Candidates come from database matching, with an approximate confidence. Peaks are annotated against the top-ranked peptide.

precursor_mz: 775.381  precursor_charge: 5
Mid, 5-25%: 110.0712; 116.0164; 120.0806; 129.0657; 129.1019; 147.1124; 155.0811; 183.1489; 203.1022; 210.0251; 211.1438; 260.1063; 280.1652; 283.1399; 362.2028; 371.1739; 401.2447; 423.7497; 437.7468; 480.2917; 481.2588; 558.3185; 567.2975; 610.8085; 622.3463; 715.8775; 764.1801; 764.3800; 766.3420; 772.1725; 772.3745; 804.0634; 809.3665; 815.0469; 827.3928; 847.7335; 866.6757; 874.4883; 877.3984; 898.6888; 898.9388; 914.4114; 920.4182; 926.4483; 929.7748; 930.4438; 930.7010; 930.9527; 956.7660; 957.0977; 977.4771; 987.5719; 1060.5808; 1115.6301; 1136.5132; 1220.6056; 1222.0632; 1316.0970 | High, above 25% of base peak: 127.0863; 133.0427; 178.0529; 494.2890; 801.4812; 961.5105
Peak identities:
ion	m/z
y1 +K	147.1124
y4 +GAS	362.2028
y8	801.4812
y8++	401.2447
y9 +C(+57.02)	961.5105
y9++	481.2588
y10 +V	1060.5808
y11 +C(+57.02)	1220.6056
y11++	610.8085
y13++ +PL	715.8775
y17++	977.4771
y22+++	877.3984
b2 +GP	155.0811
b3 +Q	283.1399
b5 +QR	567.2975
b8 +PPL	874.4883
b8++	437.7468
b9 +L	987.5719
b9++	494.2890
b10 +Q	1115.6301
b10++	558.3185
b11++ +Q	622.3463
b20++	1222.0632
b20+++	815.0469
y1-H2O	129.1019
a2	127.0863
internal-GA	129.0657
internal-PL-CO	183.1489
internal-PL	211.1438
internal-C(+57.02)V	260.1063
internal-PLC(+57.02)	371.1739
imm(H)	110.0712
imm(C(cam))	133.0427
Assignment: GPQQRPPLLQQC(+57.02)C(+57.02)NELHQEEPLC(+57.02)VC(+57.02)PTLKGASK
Reliability: 90%
Modified residues: carbamidomethylation on C12, carbamidomethylation on C13, carbamidomethylation on C23 and carbamidomethylation on C25
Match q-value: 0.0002
Observed mass: 3871.869 Da
Residues the ladder does not order: G1-P2, Q4-R5, P6-L8, C12-L16, H17-E20, P21-L22, P26-K29, G30-S32

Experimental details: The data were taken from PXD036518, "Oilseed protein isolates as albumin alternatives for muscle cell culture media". Recorded for this sample: organism: Brassica napus; material: rapeseed protein isolate; extract: alkaline extraction, acid precipitation, soluble at pH 7.2, ultrafiltration 3 kDa. The sample was digested using trypsin. Mass spectrometer Orbitrap Exploris 480, fragmentation HCD.